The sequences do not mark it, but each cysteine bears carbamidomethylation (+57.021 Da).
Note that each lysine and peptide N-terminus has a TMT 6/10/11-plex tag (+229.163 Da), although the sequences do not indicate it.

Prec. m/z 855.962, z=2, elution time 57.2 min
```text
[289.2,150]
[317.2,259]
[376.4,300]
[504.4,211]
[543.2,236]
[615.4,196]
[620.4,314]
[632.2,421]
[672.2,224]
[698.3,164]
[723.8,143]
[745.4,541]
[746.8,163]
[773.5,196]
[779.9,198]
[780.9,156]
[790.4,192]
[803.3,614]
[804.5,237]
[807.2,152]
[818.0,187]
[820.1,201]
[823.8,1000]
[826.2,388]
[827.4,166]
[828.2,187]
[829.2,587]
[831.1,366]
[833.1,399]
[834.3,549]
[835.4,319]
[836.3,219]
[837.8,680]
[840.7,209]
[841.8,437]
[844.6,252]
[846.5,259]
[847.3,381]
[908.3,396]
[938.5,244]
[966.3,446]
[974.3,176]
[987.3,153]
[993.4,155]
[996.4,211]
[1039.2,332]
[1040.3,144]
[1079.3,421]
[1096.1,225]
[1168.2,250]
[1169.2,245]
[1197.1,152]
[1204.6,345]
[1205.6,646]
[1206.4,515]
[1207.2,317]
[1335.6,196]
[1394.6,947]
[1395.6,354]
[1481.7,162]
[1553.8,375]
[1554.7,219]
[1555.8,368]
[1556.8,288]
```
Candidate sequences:
- SPEEMYIQQK: 0.99
Monoisotopic mass: 1709.9064 Da | Explained intensity: 26% | Backbone bonds with an ion: 7 of 9 | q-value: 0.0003 | Source protein: Beta-catenin-interacting protein 1 (CTNNBIP1, Q9NSA3) | Organism: Homo sapiens | Neutral mass: 1709.909 Da | Order not fixed by the main ion series: P2-E3
Ion assignments:
  632.2 y_3
  745.4 y_4
  908.3 y_5
  1394.6 y_9
  317.2 b_1
  543.2 b_3
  672.2 b_4
  803.3 b_5
  966.3 b_6
  1079.3 b_7
  1335.6 b_9
  289.2 a_1
  1395.6 y_9 13C

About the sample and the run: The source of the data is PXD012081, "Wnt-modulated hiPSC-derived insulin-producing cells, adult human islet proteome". Organism(s): Homo sapiens. Recorded for this sample: run type: fraction series; material: hiPSC-derived pancreatic endocrine cells and adult pancreatic islets (mixed in TMT pool); extract: basic pH reversed-phase peptide fraction. enzyme=trypsin. Acquisition: CID on Orbitrap Fusion. Low-resolution MS/MS; allow 0.5 m/z on fragment masses.